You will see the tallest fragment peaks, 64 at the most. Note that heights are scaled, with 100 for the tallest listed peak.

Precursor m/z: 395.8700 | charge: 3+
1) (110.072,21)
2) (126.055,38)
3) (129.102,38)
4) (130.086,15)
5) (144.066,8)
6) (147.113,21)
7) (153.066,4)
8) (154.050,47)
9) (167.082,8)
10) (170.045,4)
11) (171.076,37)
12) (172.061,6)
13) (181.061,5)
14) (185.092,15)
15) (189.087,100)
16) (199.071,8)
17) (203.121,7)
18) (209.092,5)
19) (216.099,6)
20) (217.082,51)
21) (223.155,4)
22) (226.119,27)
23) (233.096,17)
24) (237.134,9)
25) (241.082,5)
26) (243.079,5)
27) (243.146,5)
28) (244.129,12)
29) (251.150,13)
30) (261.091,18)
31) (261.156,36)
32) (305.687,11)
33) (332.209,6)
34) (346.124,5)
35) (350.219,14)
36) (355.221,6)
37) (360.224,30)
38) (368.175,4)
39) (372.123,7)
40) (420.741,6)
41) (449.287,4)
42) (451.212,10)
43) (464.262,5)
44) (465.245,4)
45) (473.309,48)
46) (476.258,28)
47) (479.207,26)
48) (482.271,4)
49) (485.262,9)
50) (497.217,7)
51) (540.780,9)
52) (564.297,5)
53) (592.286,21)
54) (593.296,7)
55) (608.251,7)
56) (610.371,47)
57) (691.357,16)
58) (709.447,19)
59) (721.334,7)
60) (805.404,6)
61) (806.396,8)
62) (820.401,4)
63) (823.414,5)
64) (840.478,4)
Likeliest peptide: SQ(deam)EMVHLVNK
Probability correct: 0.99
Formula: C50H84N14O17S | Explained intensity: 62% | Backbone bonds with an ion: 8 of 9 | Species: Homo sapiens | Measured neutral mass: 1184.588 Da
Fragment annotation:
1) (110.072,21) [immonium H]
2) (126.055,38) [none]
3) (129.102,38) [y1-18]
4) (130.086,15) [y1-17]
5) (144.066,8) [none]
6) (147.113,21) [y1]
7) (153.066,4) [none]
8) (154.050,47) [none]
9) (167.082,8) [none]
10) (170.045,4) [none]
11) (171.076,37) [none]
12) (172.061,6) [none]
13) (181.061,5) [none]
14) (185.092,15) [none]
15) (189.087,100) [a2]
16) (199.071,8) [b2-18]
17) (203.121,7) [none]
18) (209.092,5) [none]
19) (216.099,6) [none]
20) (217.082,51) [b2]
21) (223.155,4) [int. HL-28]
22) (226.119,27) [none]
23) (233.096,17) [int. EM-28]
24) (237.134,9) [int. VH]
25) (241.082,5) [none]
26) (243.079,5) [int. EM-18]
27) (243.146,5) [y2-18]
28) (244.129,12) [y2-17]
29) (251.150,13) [int. HL]
30) (261.091,18) [int. EM]
31) (261.156,36) [y2]
32) (305.687,11) [y5^2]
33) (332.209,6) [none]
34) (346.124,5) [b3]
35) (350.219,14) [int. VHL]
36) (355.221,6) [y6^2]
37) (360.224,30) [y3]
38) (368.175,4) [int. MVH]
39) (372.123,7) [none]
40) (420.741,6) [y7^2]
41) (449.287,4) [int. VHLV]
42) (451.212,10) [none]
43) (464.262,5) [int. HLVN]
44) (465.245,4) [none]
45) (473.309,48) [y4]
46) (476.258,28) [y8-18^2]
47) (479.207,26) [none]
48) (482.271,4) [none]
49) (485.262,9) [y8^2]
50) (497.217,7) [int. EMVH]
51) (540.780,9) [y9-18^2]
52) (564.297,5) [none]
53) (592.286,21) [none]
54) (593.296,7) [precursor^2]
55) (608.251,7) [none]
56) (610.371,47) [y5]
57) (691.357,16) [none]
58) (709.447,19) [none]
59) (721.334,7) [none]
60) (805.404,6) [none]
61) (806.396,8) [none]
62) (820.401,4) [none]
63) (823.414,5) [none]
64) (840.478,4) [y7]

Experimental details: The sample was sourced from Homo sapiens. Cleaved with trypsin. Fragmentation by HCD.